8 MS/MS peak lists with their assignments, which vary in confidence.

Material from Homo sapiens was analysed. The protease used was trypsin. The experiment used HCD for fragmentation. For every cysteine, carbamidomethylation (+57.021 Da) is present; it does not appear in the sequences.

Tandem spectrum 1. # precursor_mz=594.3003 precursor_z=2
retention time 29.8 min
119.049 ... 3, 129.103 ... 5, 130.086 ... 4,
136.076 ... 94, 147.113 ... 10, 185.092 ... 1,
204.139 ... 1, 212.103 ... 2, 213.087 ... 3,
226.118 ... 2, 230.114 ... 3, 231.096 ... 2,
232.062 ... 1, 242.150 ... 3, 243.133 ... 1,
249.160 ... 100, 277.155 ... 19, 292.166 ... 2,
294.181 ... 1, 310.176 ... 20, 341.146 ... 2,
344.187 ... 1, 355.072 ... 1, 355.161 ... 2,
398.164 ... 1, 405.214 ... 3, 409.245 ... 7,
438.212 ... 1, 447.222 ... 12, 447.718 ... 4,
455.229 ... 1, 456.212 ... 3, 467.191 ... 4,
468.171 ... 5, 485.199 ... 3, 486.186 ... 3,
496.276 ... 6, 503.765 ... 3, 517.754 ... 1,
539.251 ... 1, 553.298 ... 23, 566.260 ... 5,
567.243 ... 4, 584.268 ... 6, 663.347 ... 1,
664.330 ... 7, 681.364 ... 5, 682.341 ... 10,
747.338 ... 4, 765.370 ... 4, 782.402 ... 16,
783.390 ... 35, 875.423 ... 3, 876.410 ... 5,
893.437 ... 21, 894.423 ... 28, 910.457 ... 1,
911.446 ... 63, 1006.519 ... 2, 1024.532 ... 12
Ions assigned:
- y1 +K, 147.113
- y2 +Y, 310.176
- y3 +V, 409.245
- y4 +S, 496.276
- y5 +G, 553.298
- y6 +Q(+0.98), 682.341
- y7 +T, 783.390
- y8 +Q, 911.446
- y9 +L, 1024.532
- b2 +YL, 277.155
- b3 +Q, 405.214
- y1-H2O, 129.103
- y1-NH3, 130.086
- y2-H2O, 292.166
- y6-H2O, 664.330
- y8-H2O, 893.437
- y8-NH3, 894.423
- y8-H2O 2+, 447.222
- y8-NH3 2+, 447.718
- y9-H2O, 1006.519
- y9-H2O 2+, 503.765
- a2, 249.160
- int. QT-H2O, 212.103
- int. TQ(+0.98)-H2O, 213.087
- int. QT, 230.114
- int. TQ(+0.98), 231.096
- int. LQ, 242.150
- Imm-Y, 136.076
Top hit: YLQTQ(+0.98)GSVYK
Probability correct: 95%
Precursor error: -0.8 ppm | Bond coverage: 9 of 9 | From protein: Substance-P receptor (TACR1, P25103) | Order not fixed by the main ion series: none

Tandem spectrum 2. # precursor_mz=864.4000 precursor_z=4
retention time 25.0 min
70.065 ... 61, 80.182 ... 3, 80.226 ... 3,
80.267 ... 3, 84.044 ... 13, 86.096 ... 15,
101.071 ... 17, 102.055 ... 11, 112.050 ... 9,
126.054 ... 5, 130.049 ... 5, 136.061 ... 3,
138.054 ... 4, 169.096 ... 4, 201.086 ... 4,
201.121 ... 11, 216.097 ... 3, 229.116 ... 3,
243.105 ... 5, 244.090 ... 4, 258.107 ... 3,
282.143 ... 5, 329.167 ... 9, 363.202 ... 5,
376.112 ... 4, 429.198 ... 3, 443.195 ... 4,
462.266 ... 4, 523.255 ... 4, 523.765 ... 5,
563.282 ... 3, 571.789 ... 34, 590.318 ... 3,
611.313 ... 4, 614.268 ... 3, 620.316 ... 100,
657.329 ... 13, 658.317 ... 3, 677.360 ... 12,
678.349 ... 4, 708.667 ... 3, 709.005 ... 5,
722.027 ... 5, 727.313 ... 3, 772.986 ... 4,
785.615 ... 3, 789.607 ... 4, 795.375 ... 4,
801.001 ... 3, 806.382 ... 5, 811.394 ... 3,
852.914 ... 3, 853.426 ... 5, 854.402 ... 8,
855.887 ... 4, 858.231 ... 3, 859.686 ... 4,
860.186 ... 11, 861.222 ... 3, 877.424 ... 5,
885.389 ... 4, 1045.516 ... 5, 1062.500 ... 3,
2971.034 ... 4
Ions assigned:
- y4, 462.266
- y5 +Q, 590.318
- y6 +S, 677.360
- y7 +E, 806.382
- y8 +A, 877.424
- y10 +PA, 1045.516
- y10 2+, 523.255
- y11 2+ +P, 571.789
- y12 2+ +P, 620.316
- y20 2+, 1062.500
- y20 3+, 708.667
- b2 +EV, 229.116
- b4 +AE, 429.198
- y11-NH3 2+, 563.282
- y12-H2O 2+, 611.313
- b3-H2O, 282.143
- a1, 102.055
- a2, 201.121
- int. PA, 169.096
- int. AE, 201.086
- int. QS, 216.097
- int. NQ, 243.105
- int. EN, 244.090
- int. PPPA, 363.202
- Imm-P, 70.065
- Imm-E-H2O, 84.044
- Imm-L/I, 86.096
- Imm-Q, 101.071
- y20 3+ isotope, 709.005
Top hit: EVAENQQNQSSDPEEEKGSQPPPAAESQSSLR with an M+1 precursor
Probability correct: 85%
Bond coverage: 11 of 31 | From protein: Band 4.1-like protein 2 (EPB41L2, O43491) | Order not fixed by the main ion series: E1-V2, A3-E4, N5-D12, P13-Q20, P23-A24, S29-R32

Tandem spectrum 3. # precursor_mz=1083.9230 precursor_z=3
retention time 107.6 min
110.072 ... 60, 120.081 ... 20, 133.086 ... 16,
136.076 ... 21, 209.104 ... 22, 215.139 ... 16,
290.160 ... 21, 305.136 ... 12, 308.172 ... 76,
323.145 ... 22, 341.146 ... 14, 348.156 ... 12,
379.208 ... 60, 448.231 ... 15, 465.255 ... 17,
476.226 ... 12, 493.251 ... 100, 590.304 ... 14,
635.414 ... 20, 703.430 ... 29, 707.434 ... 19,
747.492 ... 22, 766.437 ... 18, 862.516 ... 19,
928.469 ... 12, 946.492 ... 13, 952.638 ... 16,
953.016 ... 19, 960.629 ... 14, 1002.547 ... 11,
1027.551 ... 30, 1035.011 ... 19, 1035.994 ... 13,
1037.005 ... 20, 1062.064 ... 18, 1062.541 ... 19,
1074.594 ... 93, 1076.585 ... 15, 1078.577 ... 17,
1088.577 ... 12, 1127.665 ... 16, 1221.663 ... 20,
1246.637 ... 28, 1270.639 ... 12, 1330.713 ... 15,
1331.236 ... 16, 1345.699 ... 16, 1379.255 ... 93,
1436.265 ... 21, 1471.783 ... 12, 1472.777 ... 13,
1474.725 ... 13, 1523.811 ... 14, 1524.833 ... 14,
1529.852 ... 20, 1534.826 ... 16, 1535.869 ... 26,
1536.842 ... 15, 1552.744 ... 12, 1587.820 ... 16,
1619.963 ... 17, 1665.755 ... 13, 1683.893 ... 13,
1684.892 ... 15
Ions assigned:
- y6, 747.492
- y7 +D, 862.516
- y9 +PD, 1074.594
- y11 +GD, 1246.637
- y12 +V, 1345.699
- y13 +E, 1474.725
- y14 +L, 1587.820
- y16 2+ +HM, 928.469
- y19 2+ +PVA, 1062.064
- y24 2+, 1330.713
- y25 2+ +P, 1379.255
- y26 2+ +N, 1436.265
- y27 2+ +A, 1471.783
- b3 +AVH, 308.172
- b4 +A, 379.208
- b5 +N, 493.251
- b6 +P, 590.304
- b11, 1127.665
- b15 2+, 766.437
- b18 2+ +MLE, 953.016
- b19 2+ +V, 1002.547
- b21 2+ +GD, 1088.577
- b3-H2O, 290.160
- b5-NH3, 476.226
- a5, 465.255
- int. HA, 209.104
- int. TL, 215.139
- int. HAN, 323.145
- int. PPTLLL, 635.414
- Imm-H, 110.072
- Imm-F, 120.081
Top hit: AVHANPPTLLLPVAHMLEVGDPDDLAFLRK
Probability correct: 90%
Precursor error: +2.8 ppm | Bond coverage: 14 of 29 | From protein: Mannosyl-oligosaccharide glucosidase (MOGS, Q13724) | Order not fixed by the main ion series: A1-H3, P7-L11, P12-A14, G20-D21, P22-D23, L25-K30

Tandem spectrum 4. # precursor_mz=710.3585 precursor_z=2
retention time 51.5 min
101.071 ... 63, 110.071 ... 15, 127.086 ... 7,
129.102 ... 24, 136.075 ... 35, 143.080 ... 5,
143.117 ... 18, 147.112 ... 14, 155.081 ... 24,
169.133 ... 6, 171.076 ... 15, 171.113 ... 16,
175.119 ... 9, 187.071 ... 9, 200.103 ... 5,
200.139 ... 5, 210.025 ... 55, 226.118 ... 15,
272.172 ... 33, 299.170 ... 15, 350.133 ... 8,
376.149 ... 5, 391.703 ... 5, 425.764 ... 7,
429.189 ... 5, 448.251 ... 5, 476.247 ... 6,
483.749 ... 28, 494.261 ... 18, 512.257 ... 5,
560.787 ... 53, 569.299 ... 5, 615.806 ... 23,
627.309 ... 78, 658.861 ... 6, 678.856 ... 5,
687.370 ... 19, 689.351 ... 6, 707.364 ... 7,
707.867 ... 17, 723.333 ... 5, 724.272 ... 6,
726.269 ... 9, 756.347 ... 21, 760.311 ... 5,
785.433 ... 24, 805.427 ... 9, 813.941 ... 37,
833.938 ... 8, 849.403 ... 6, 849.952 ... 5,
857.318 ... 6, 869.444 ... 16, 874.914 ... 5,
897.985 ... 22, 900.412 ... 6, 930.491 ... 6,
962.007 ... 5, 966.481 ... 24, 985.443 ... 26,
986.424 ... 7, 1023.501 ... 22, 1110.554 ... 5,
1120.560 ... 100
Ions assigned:
- y1 +R, 175.119
- y2 +P, 272.172
- y5 +PEE, 627.309
- y6 +E, 756.347
- y7 +L, 869.444
- y8 +P, 966.481
- y8 2+, 483.749
- y9 +G, 1023.501
- y9 2+, 512.257
- y10 +P, 1120.560
- y10 2+, 560.787
- b2 +VA, 171.113
- a2, 143.117
- int. PGPLE, 494.261
Top hit: VAQ(+0.98)PGPLEPEEPR
Probability correct: 80%
Other possibilities: VAQPGPLEPEEPR with an M+1 precursor [20%]
Deamidation and a 13C precursor both add about 1 Da.
From protein: DDRGK domain-containing protein 1 (DDRGK1, Q96HY6)

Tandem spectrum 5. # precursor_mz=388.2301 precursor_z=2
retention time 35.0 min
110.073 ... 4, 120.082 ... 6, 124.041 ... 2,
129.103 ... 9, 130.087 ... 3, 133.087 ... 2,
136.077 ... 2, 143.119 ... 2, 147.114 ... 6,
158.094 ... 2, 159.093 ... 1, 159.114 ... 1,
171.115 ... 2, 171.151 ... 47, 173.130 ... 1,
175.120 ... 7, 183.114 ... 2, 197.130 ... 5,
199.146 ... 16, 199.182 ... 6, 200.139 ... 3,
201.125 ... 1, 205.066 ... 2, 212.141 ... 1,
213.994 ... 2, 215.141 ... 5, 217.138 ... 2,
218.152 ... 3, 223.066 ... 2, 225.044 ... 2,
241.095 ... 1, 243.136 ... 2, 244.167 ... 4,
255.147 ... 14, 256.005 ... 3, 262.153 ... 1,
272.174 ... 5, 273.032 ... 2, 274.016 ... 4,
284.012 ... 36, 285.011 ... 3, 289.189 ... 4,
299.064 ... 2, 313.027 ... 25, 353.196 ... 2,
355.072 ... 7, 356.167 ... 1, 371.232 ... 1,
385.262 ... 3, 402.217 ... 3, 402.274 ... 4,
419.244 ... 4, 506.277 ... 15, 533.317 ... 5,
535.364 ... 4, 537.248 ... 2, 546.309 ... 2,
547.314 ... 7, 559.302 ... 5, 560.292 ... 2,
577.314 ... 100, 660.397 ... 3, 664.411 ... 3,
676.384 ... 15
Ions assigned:
- y1 +R, 175.120
- y2 +P, 272.174
- y3 +F, 419.244
- y4 +S, 506.277
- y5 +A, 577.314
- y6 +V, 676.384
- b2 +VV, 199.146
- y1-NH3, 158.094
- y2-NH3, 255.147
- y3-NH3, 402.217
- y5-H2O, 559.302
- y5-NH3, 560.292
- a2, 171.151
- int. VA-CO, 143.119
- int. VA, 171.115
- Imm-F, 120.082
Top hit: VVASFPR
Probability correct: 99%
Precursor error: +8.8 ppm | Bond coverage: 6 of 6 | From protein: DNA replication ATP-dependent helicase/nuclease DNA2 (DNA2, P51530) | Order not fixed by the main ion series: none

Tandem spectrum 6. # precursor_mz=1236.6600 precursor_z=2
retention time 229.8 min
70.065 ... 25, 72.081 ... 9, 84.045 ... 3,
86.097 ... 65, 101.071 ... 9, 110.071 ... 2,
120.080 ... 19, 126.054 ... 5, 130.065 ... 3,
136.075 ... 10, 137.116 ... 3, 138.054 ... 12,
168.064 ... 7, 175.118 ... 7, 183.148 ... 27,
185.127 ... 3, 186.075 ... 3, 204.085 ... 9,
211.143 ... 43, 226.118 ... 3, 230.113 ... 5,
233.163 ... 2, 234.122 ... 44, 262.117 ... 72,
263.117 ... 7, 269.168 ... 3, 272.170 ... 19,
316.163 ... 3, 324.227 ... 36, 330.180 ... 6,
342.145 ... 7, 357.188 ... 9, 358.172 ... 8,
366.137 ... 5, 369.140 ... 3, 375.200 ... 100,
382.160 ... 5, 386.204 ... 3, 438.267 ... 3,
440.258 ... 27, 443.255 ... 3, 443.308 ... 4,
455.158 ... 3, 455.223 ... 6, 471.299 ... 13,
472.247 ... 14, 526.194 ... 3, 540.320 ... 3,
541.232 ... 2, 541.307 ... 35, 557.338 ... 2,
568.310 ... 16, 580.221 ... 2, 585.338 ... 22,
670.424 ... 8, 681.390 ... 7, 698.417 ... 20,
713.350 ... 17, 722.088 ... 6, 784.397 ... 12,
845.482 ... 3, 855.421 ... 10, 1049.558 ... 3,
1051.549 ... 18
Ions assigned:
- y1 +R, 175.118
- y2 +P, 272.170
- y4 +PA, 440.258
- y5 +T, 541.307
- y7 +GD, 713.350
- y8 +A, 784.397
- y9 +A, 855.421
- y11 +PV, 1051.549
- b2 +NF, 262.117
- b3 +L, 375.200
- b4 +P, 472.247
- b5 +I, 585.338
- b6 +L, 698.417
- b7 +F, 845.482
- b3-H2O, 357.188
- b3-NH3, 358.172
- b4-NH3, 455.223
- b5-NH3, 568.310
- b6-NH3, 681.390
- a2, 234.122
- a5, 557.338
- a6, 670.424
- int. LP-CO, 183.148
- int. LP, 211.143
- int. QP, 226.118
- int. LPI, 324.227
- Imm-P, 70.065
- Imm-V, 72.081
- Imm-Q-NH3, 84.045
- Imm-L/I, 86.097
- Imm-Q, 101.071
- Imm-F, 120.080
- Imm-Y, 136.075
Top hit: NFLPILFNLYGQPVAAGDTPAPR with an M+1 precursor
Probability correct: 85%
Bond coverage: 14 of 22 | From protein: RRP12-like protein (RRP12, Q5JTH9) | Order not fixed by the main ion series: N1-F2, N8-Q12, P13-V14, G17-D18, P20-A21

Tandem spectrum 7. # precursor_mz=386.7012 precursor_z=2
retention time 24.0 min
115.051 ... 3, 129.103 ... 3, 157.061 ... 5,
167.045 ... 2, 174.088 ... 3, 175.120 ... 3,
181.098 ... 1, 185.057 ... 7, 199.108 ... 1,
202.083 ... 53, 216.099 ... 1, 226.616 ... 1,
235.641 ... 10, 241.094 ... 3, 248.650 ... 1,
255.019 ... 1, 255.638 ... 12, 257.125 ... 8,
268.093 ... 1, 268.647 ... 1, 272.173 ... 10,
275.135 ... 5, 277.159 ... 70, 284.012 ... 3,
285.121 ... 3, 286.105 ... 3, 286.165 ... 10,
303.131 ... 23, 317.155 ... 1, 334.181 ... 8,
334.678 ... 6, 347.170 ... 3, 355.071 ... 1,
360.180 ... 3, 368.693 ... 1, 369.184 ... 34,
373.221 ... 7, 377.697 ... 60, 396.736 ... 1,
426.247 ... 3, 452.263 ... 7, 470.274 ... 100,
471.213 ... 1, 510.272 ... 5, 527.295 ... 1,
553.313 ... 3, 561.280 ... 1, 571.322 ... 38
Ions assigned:
- y1 +R, 175.120
- y2 +P, 272.173
- y3 +T, 373.221
- y4 +P, 470.274
- y4 2+, 235.641
- y5 +T, 571.322
- y5 2+, 286.165
- b2 +SN, 202.083
- b3 +T, 303.131
- y4-H2O, 452.263
- y5-H2O, 553.313
- y5-H2O 2+, 277.159
- y6-H2O 2+, 334.181
- b2-NH3, 185.057
- b3-H2O, 285.121
- b3-NH3, 286.105
- a2, 174.088
- a3, 275.135
- prec-H2O 2+, 377.697
- int. TP-H2O, 181.098
- int. TP, 199.108
- int. NT, 216.099
Top hit: SNTPTPR
Probability correct: 98%
Precursor error: +0.4 ppm | Bond coverage: 5 of 6 | Order not fixed by the main ion series: S1-N2

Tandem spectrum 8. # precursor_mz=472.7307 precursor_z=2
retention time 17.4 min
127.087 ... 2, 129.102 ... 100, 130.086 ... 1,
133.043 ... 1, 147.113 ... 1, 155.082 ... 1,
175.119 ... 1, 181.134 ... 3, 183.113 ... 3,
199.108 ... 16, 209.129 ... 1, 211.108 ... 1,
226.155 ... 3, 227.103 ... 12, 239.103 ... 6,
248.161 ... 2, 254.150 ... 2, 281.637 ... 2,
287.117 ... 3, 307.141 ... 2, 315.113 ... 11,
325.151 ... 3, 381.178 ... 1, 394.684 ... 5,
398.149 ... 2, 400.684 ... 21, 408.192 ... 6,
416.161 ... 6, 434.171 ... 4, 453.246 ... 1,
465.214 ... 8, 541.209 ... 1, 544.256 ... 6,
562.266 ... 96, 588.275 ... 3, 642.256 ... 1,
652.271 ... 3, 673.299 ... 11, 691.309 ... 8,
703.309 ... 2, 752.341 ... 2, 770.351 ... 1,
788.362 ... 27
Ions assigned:
- y1 +K, 147.113
- y2 +T, 248.161
- y3 +C, 408.192
- y4 +G, 465.214
- y5 +P, 562.266
- y5 2+, 281.637
- y6 +E, 691.309
- y7 +P, 788.362
- y7 2+, 394.684
- b2 +(+43.01)-IP, 254.150
- y1-NH3, 130.086
- y5-H2O, 544.256
- y6-H2O, 673.299
- y7-H2O, 770.351
- a1, 129.102
- a2, 226.155
- int. PG-CO, 127.087
- int. PG, 155.082
- int. PE-CO, 199.108
- int. PE, 227.103
- int. PGC, 315.113
- int. PEPG, 381.178
- int. PGCT, 416.161
- int. PEPGC, 541.209
- int. PEPGCT, 642.256
- Imm-C(cam), 133.043
Top hit: (+43.01)-IPEPGCTK
Probability correct: 99%
Precursor error: +3.7 ppm | Bond coverage: 7 of 7 | From protein: Small proline-rich protein 3 (SPRR3, Q9UBC9) | Order not fixed by the main ion series: none